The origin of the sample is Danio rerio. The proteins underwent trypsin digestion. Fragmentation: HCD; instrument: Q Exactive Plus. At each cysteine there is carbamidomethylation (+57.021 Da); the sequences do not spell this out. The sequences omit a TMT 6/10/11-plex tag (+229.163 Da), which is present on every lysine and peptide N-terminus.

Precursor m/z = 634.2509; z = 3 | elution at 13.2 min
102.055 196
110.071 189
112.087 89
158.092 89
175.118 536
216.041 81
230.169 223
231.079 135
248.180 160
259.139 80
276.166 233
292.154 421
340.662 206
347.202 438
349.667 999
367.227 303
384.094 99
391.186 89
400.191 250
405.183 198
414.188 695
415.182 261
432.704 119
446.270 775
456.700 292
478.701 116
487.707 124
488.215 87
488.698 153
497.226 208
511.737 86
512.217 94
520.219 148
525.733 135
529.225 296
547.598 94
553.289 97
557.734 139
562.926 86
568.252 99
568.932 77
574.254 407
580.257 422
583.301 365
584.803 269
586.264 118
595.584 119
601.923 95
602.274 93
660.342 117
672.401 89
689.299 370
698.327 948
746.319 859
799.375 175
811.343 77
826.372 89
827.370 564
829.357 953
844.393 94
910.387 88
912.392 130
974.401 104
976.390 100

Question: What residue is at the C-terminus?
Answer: Arginine, symbol R.

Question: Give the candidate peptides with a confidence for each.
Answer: {"HTDDEM(+15.99)T(+79.97)GY(+79.97)VATR": 0.99}

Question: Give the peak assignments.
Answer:
imm E	102.055
imm H	110.071
imm R-NH3	112.087
y1-NH3	158.092
y1	175.118
imm Y(ph)	216.041
whole tag	230.169
y2-NH3	259.139
y2	276.166
b3 2+	292.154
b4-H2O 2+	340.662
y3	347.202
b4 2+	349.667
b1	367.227
b5-H2O 2+	405.183
b5 2+	414.188
y7-H3PO4 2+	415.182
y4	446.270
b6-H2O 2+	478.701
b6 2+	487.707
y8-H3PO4 2+	488.698
b7-H3PO4 2+	529.225
b8-H3PO4 2+	557.734
b3	583.301
y5	689.299
b4	698.327
y6	746.319
a5	799.375
b5	827.370
y7-H3PO4	829.357
b6	974.401
y8-H3PO4	976.390

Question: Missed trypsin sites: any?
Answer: The peptide contains none.